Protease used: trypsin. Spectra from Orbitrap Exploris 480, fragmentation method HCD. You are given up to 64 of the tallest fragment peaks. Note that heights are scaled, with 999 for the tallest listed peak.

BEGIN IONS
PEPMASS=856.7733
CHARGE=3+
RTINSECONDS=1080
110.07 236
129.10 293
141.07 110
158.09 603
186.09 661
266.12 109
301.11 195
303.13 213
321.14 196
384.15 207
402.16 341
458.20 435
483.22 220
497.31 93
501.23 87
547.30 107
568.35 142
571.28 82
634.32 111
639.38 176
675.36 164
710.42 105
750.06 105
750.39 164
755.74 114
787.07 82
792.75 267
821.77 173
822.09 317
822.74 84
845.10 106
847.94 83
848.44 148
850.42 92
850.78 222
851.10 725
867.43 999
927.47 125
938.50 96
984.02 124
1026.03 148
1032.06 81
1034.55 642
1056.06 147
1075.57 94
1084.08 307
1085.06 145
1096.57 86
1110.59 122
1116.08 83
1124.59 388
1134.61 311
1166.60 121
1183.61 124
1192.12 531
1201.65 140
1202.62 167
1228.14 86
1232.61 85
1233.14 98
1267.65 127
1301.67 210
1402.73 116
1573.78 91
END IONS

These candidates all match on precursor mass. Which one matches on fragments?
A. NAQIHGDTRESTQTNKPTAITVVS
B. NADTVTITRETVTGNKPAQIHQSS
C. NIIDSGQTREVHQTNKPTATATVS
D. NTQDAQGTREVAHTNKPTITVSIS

Answer: B, NADTVTITRETVTGNKPAQIHQSS. How many b and y ions match? 2 for A, 22 for B, 1 for C and 0 for D.

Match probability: 0.99
Fragment ions: {"y3": 321.14, "y4": 458.20, "y5": 571.28, "y8": 867.43, "y11": 1166.60, "y12": 1267.65, "y12 2+": 634.32, "y17 2+": 927.47, "y18 2+": 984.02, "y19 2+": 1034.55, "y20 2+": 1084.08, "y21 2+": 1134.61, "y22 2+": 1192.12, "b2": 186.09, "b3": 301.11, "b4": 402.16, "b5": 501.23, "b12": 1301.67, "b13": 1402.73, "b15": 1573.78, "b20 2+": 1056.06, "b21 2+": 1124.59, "y3-H2O": 303.13, "y19-NH3 2+": 1026.03, "y20-NH3 2+": 1075.57, "y22-NH3 2+": 1183.61, "b4-H2O": 384.15, "b5-H2O": 483.22, "b21-NH3 2+": 1116.08, "a2": 158.09, "parent-H2O 3+": 850.78, "parent-NH3 3+": 851.10, "int. HQ": 266.12, "int. PAQIH": 547.30, "int. PAQIHQ": 675.36, "imm H": 110.07}